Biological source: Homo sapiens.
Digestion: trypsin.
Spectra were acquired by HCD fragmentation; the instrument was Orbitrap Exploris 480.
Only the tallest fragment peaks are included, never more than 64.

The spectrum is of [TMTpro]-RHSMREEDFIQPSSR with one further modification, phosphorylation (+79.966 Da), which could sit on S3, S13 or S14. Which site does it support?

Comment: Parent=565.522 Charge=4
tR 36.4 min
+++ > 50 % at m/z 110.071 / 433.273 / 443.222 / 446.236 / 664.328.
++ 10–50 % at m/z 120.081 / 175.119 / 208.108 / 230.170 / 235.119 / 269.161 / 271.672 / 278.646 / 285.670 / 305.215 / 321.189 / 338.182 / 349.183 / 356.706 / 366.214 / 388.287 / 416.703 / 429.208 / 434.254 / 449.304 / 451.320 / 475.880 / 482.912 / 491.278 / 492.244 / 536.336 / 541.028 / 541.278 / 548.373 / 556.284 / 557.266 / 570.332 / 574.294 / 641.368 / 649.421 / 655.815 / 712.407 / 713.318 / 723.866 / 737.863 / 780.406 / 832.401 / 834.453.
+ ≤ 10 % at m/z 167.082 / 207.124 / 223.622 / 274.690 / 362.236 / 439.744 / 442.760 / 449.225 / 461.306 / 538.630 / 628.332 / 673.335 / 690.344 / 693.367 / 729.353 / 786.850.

y4 at 446.236, b8(3+) at 475.880 and y5 at 574.294 can be explained by S3 but not by S13. The site that agrees with y4 at 446.236, b8(3+) at 475.880 and y5 at 574.294 is S3 and not S14. Modification site S3, peptide [TMTpro]-RHS[Phospho]MREEDFIQPSSR.

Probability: 0.99
Peak identities: imm H 110.071, imm F 120.081, y1 175.119, y4(2+) 223.622, y5-H2O(2+) 278.646, tag ion 305.215, y3 349.183, y4-NH3 429.208, y4 446.236, b8(3+) 475.880, precursor-H3PO4(4+) 541.028, precursor-H3PO4(4+) 13C 541.278, y5-H2O 556.284, y5-NH3 557.266, y5 574.294, b8-H3PO4(2+) 664.328, y11-H2O(2+) 673.335, b8(2+) 713.318, b9-H3PO4(2+) 737.863, b9(2+) 786.850, y7 834.453